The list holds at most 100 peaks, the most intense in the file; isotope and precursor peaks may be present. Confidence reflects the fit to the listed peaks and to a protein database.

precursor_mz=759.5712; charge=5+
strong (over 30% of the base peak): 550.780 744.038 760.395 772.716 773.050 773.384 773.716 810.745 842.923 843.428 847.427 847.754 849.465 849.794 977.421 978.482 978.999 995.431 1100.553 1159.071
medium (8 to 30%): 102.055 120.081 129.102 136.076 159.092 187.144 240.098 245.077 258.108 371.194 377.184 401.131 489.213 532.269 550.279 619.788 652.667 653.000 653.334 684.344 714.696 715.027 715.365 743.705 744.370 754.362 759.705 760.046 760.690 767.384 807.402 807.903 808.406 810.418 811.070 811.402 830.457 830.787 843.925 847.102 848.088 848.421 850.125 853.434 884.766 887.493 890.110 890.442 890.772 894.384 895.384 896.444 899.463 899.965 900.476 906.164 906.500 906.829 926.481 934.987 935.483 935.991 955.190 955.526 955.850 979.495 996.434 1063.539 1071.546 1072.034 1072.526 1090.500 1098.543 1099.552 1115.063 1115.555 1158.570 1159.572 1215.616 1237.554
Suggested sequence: YMHEYGLTIEQLSSWSAIAHENAVHNKYAQFR - 99%
Modified residues: none | Explained intensity: 53% | Bonds covered: 15 of 31 | Protein match: Acetyl-CoA C-acetyltransferase (MMP1212, Q6LXY2) | Residues: 152-183 | Species: Methanococcus maripaludis
Peaks accounted for: 684.344 = y5; 926.481 = y7; 1063.539 = y8; 532.269 = y8^2; 807.402 = y13^2; 842.923 = y14^2; 899.463 = y15^2; 934.987 = y16^2; 978.482 = y17^2; 652.667 = y17^3; 1071.546 = y18^2; 714.696 = y18^3; 1115.063 = y19^2; 743.705 = y19^3; 1158.570 = y20^2; 772.716 = y20^3; 810.418 = y21^3; 894.384 = b7; 995.431 = b8; 1237.554 = b10; 977.421 = b8-H2O; 489.213 = b8-H2O^2; 1090.500 = b9-H2O; 240.098 = int EQ-H2O; 258.108 = int EQ; 371.194 = int IEQ; 102.055 = immonium E; 120.081 = immonium F; 136.076 = immonium Y; 159.092 = immonium W; 653.000 = y17^3 iso1; 653.334 = y17^3 iso2; 715.027 = y18^3 iso1; 715.365 = y18^3 iso2; 744.038 = y19^3 iso1; 744.370 = y19^3 iso2; 773.050 = y20^3 iso1; 773.384 = y20^3 iso2; 773.716 = y20^3 iso3; 807.903 = y13^2 iso1; 808.406 = y13^2 iso2; 843.428 = y14^2 iso1; 843.925 = y14^2 iso2; 895.384 = b7 iso1; 899.965 = y15^2 iso1; 935.483 = y16^2 iso1; 935.991 = y16^2 iso2; 996.434 = b8 iso1; 1115.555 = y19^2 iso1; 1159.071 = y20^2 iso1; 1159.572 = y20^2 iso2

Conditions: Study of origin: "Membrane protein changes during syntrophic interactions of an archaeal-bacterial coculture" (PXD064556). Species in the dataset: Nitratidesulfovibrio vulgaris str. Hildenborough and Methanococcus maripaludis S2. Experimental condition: treatment: monoculture; material: whole cells; medium: CCMA medium, anaerobic, 37 °C; time: stationary phase. The protease used was trypsin. Fragmentation by HCD; spectra measured on Orbitrap Exploris 480.